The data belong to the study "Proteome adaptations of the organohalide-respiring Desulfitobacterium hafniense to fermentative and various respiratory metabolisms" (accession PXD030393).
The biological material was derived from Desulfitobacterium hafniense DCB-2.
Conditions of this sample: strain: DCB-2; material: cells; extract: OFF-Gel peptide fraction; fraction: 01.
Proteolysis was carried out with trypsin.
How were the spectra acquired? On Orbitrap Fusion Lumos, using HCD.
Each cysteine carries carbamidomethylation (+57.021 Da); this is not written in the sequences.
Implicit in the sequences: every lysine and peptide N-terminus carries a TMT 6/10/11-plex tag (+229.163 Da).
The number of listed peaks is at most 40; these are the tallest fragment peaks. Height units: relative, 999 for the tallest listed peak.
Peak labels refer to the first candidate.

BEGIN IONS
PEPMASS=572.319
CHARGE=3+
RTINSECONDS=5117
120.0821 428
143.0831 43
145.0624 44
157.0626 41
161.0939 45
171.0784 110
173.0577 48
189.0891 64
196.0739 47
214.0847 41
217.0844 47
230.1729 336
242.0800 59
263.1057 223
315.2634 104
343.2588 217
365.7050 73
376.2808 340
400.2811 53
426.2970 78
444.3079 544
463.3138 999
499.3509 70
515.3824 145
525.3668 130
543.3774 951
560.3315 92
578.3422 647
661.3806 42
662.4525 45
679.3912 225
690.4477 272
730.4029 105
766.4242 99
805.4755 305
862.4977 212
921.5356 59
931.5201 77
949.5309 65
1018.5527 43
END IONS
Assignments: y2 at 463.3138, b3 at 543.3774, y3 at 578.3422, b2 at 444.3079, F immonium at 120.0821, y1 at 376.2808, intact tag at 230.1729, b5 at 805.4755, b4 at 690.4477, y4 at 679.3912, internal-FD at 263.1057, b1 at 343.2588, b6 at 862.4977, a3 at 515.3824, b3-18 at 525.3668, internal-ST-18 at 171.0784, a1 at 315.2634, y5 at 766.4242, y3-18 at 560.3315, b2-18 at 426.2970, b7-18 at 931.5201, b7 at 949.5309, internal-ST at 189.0891, a7 at 921.5356, internal-DG at 173.0577, internal-TD at 217.0844, internal-ST-28 at 161.0939, a4 at 662.4525, internal-GS at 145.0624, b8-18 at 1018.5527, y4-18 at 661.3806
Likeliest peptide: ITVFDGSSTDSK
Confidence in the match: 99%
Next best: none
Modified residues: only the fixed ones; Elemental formula: C69[13C]8H125N15[15N]2O26; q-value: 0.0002; Source protein: Cephalosporin hydroxylase (Dhaf_4184, B8FTV0); Location: 131-142; Protein's organism: Desulfitobacterium hafniense; Order taken from the database: none